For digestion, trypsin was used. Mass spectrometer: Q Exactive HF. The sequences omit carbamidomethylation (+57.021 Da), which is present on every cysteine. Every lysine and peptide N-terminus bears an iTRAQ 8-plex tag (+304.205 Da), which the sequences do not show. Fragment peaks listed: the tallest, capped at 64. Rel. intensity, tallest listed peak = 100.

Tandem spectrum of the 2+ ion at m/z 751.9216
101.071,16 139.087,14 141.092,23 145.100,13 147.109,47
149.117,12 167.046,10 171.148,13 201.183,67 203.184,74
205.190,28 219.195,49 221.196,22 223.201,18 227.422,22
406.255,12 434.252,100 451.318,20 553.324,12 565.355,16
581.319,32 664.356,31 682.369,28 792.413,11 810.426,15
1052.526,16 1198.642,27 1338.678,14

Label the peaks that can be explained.
y1 +K at 451.32, y2 +N at 565.36, b1 +E at 434.25, b2 +F at 581.32, b3 +T at 682.37, b4 +Q at 810.43, b6 +QN at 1052.53, b3-H2O at 664.36, b4-H2O at 792.41, a1 at 406.26, a2 at 553.32, Imm-Q at 101.07

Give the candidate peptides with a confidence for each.
EFTQQNK 99%

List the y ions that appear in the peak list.
y1 and y2.

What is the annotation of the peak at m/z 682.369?
The peak at m/z 682.369 belongs to b3, i.e. the first 3 residues (EFT), charge 1+.